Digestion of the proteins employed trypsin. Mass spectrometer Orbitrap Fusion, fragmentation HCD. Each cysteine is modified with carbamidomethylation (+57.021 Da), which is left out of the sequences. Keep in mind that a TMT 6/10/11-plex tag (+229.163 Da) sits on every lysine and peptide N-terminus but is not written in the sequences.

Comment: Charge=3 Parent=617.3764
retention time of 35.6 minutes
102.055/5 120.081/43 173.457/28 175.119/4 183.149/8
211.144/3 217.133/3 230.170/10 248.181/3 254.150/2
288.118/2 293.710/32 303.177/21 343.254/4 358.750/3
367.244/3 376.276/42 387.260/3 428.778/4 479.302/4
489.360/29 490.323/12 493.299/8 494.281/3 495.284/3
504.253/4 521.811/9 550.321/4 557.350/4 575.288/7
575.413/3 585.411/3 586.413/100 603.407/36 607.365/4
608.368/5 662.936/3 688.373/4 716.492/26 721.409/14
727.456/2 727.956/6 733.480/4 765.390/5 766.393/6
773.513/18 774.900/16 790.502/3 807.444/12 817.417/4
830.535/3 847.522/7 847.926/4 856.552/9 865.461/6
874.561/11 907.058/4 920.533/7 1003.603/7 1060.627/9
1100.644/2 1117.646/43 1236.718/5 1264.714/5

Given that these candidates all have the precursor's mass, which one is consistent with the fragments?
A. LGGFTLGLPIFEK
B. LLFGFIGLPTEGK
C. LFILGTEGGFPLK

The answer is LFILGTEGGFPLK, option C. b and y ions matched in the spectrum: 2 for A, 3 for B and 18 for C.

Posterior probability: 99%
Fragment assignments: 102.055 = immonium E | 120.081 = immonium F | 183.149 = PL-CO internal | 211.144 = PL internal | 230.170 = tag ion | 288.118 = GTE internal | 293.710 = y3 2+ | 343.254 = b1 | 367.244 = y4 2+ | 376.276 = y1 | 489.360 = y2 | 490.323 = b2 | 575.413 = a3 | 586.413 = y3 | 603.407 = b3 | 716.492 = b4 | 733.480 = y4 | 773.513 = b5 | 790.502 = y5 | 847.522 = y6 | 856.552 = b6-H2O | 874.561 = b6 | 1003.603 = b7 | 1060.627 = b8 | 1117.646 = b9 | 1236.718 = a10 | 1264.714 = b10